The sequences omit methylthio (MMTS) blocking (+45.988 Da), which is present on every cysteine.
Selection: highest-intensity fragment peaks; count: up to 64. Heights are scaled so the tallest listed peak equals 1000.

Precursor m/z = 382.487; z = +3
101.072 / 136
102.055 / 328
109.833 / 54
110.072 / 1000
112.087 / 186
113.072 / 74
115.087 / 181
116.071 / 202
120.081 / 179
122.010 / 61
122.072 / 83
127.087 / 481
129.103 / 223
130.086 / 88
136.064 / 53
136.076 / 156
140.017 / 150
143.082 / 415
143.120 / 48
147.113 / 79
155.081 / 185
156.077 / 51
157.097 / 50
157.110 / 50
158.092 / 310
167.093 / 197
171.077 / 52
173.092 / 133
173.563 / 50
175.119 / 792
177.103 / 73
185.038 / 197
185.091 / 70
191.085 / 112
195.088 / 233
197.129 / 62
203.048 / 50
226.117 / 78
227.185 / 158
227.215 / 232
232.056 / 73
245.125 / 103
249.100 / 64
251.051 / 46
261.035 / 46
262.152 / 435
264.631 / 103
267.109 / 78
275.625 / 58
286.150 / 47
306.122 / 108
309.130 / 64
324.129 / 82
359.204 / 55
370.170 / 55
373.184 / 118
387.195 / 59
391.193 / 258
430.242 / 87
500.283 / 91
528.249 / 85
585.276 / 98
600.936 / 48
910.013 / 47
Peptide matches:
* GPQCEGHESR [confident, 99%]
Chemical formula: C43H68N16O17S2 | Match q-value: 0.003 | From protein: SH3 and PX domain-containing protein 2B (SH3PXD2B, A1X283) | Residues: 780-789 | Taxon: Homo sapiens
Fragment ions: {"imm. Q": 101.072, "imm. E": 102.055, "imm. H": 110.072, "imm. R-NH3": 112.087, "a2": 127.087, "b2": 155.081, "y1-H2O": 157.110, "y1-NH3": 158.092, "internal GH-CO": 167.093, "y1": 175.119, "internal GH": 195.088, "internal PQ": 226.117, "y2-NH3": 245.125, "internal HE-H2O": 249.100, "y2": 262.152, "y4 2+": 264.631, "internal HE": 267.109, "internal EGH-H2O": 306.122, "internal EGH": 324.129, "y3-H2O": 373.184, "y3": 391.193, "y4": 528.249, "y5": 585.276}

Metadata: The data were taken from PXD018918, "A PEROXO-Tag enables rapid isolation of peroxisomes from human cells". Sample: Homo sapiens. The protease used was trypsin. What were the spectra measured on? Q Exactive HF-X.